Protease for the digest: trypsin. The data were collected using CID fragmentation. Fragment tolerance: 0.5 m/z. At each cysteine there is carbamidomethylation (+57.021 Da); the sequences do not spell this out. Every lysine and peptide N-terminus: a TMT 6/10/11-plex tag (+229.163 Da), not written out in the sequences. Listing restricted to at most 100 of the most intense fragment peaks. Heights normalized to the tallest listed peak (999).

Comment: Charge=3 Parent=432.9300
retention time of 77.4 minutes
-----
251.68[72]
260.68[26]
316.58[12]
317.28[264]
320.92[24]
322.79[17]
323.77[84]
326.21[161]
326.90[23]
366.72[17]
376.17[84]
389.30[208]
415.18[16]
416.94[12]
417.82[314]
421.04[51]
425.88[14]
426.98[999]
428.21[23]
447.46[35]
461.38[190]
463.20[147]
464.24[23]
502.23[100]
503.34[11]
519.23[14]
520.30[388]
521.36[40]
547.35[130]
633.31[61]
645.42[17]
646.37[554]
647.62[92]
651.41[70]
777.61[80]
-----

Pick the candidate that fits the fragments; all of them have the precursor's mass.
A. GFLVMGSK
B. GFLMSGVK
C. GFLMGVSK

Choose A, GFLVMGSK.

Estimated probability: 0.99
Annotation:
  376.17 y(1)
  463.20 y(2)
  520.30 y(3)
  260.68 y(3)(2+)
  651.41 y(4)
  326.21 y(4)(2+)
  547.35 b(3)
  646.37 b(4)
  323.77 b(4)(2+)
  777.61 b(5)
  389.30 b(5)(2+)
  417.82 b(6)(2+)
  461.38 b(7)(2+)
  502.23 y(3)-H2O
  633.31 y(4)-H2O
  317.28 y(4)-H2O(2+)
  426.98 prec-H2O(3+)
  464.24 y(2) 13C
  503.34 y(3)-H2O 13C
  521.36 y(3) 13C